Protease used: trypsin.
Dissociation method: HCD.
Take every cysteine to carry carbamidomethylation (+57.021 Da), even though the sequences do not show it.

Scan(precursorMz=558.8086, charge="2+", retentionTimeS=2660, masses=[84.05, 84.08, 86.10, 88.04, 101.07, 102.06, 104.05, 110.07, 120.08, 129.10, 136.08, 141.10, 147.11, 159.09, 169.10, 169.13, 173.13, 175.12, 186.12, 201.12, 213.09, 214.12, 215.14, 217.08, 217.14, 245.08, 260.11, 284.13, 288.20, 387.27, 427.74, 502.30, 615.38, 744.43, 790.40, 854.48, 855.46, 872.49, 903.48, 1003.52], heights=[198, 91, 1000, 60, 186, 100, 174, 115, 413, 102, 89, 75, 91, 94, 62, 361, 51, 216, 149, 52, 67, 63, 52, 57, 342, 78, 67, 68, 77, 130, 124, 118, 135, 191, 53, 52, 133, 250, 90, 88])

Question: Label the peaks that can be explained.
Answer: 175.12 -> y1 +R | 288.20 -> y2 +L | 387.27 -> y3 +V | 502.30 -> y4 +D | 615.38 -> y5 +I | 744.43 -> y6 +E | 872.49 -> y7 +Q | 1003.52 -> y8 +M | 854.48 -> y7-H2O | 855.46 -> y7-NH3 | 427.74 -> y7-H2O 2+ | 217.14 -> a2 | 260.11 -> internal-MQ | 84.05 -> immonium E-H2O | 86.10 -> immonium L/I | 88.04 -> immonium D | 101.07 -> immonium Q | 102.06 -> immonium E | 104.05 -> immonium M

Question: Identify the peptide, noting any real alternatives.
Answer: IMQEIDVLR, 0.99

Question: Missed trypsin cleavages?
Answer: None present.

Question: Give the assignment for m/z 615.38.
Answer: m/z: 615.38 | Ion: y5 | Description: the last 5 residues (IDVLR), charge 1+

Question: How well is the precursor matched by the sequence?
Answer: The theoretical value, m/z 558.8077, yields a relative error of +1.6 ppm.

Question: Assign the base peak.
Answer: The signal at m/z 86.10 is annotated immonium L/I: the immonium ion of leucine or isoleucine.